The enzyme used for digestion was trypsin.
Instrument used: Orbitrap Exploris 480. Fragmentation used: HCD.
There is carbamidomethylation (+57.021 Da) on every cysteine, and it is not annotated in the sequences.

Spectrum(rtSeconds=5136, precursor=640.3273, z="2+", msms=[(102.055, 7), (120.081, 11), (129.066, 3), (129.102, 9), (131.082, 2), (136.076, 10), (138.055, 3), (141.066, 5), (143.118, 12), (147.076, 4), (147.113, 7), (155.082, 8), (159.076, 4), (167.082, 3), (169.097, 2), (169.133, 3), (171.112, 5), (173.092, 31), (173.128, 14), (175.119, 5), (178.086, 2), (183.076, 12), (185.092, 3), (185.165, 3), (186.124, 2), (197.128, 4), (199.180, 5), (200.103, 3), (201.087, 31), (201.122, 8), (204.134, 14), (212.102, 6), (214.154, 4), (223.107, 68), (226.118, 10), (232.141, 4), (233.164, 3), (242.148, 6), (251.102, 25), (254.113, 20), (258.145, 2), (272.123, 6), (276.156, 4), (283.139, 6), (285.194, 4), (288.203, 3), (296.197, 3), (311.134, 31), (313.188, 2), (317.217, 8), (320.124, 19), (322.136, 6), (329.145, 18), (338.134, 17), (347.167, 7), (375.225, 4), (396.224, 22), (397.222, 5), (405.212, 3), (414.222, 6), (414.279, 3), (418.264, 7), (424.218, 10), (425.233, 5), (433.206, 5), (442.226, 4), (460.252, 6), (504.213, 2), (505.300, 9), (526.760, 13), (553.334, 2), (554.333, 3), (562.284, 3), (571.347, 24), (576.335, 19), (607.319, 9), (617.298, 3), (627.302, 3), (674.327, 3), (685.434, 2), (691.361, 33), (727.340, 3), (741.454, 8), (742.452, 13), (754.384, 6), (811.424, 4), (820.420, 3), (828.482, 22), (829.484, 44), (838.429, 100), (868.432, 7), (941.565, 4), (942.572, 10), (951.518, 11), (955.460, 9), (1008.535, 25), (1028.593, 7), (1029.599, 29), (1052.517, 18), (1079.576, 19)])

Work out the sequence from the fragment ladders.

The precursor has m/z 640.3273 and charge 2+, which gives a neutral mass of 1278.640 Da.

y ladder (C-terminus first), start = water + proton (19.018):
y1 147.113: +128.095 = K
y2 204.134: +57.021 = G
y3 317.217: +113.083 = L/I
y4 418.264: +101.047 = T
y5 505.300: +87.036 = S
y6 576.335: +71.035 = A
y7 691.361: +115.026 = D
y8 838.429: +147.068 = F
y9 951.518: +113.089 = L/I
y10 1008.535: +57.017 = G
y11 1079.576: +71.041 = A
Beyond the last y ion, up to the whole peptide (MH+): 200.07 = maybe A + E; order not shown

b ladder, read from the N-terminal end, beginning with a proton (1.007):
b2 201.087: +200.080 = maybe A + E; order not shown
b3 272.123: +71.036 = A
b4 329.145: +57.022 = G
b5 442.226: +113.081 = L/I

Combined: <gap 200.080>AGLFDASTLGK. These steps give only the mass of each gap. Mass does not tell L from I, so L stands for either.

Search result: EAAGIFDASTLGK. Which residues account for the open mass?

EA accounts for the 200.080 gap (calc. 200.080).
The peptide's calculated mass is 1278.646 Da.

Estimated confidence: 0.99
Peaks accounted for:
a1 102.055
F immonium 120.081
internal AG 129.066
y1-H2O 129.102
internal AS-CO 131.082
internal AS-H2O 141.066
internal GI-CO 143.118
y1 147.113
internal AS 159.076
internal GI 171.112
a2 173.092
b2-H2O 183.076
y2-H2O 186.124
internal AAG 200.103
b2 201.087
y2 204.134
internal AGI 242.148
b3-H2O 254.113
b3 272.123
b4-H2O 311.134
internal AAGI 313.188
y3 317.217
b4 329.145
y4 418.264
b5-H2O 424.218
internal GIFD 433.206
b5 442.226
y5 505.300
y6 576.335
y7-NH3 674.327
y7 691.361
y8-H2O 820.420
y8 838.429
y9 951.518
y10 1008.535
y11 1079.576
Apparently also in the isolation window: SYSISGIPVVEK [z=2] - b2 251.102, y2 276.156, b3 338.134, y3 375.225, y5 571.347, y7 741.454, y8 828.482, y9 941.565, y10 1028.593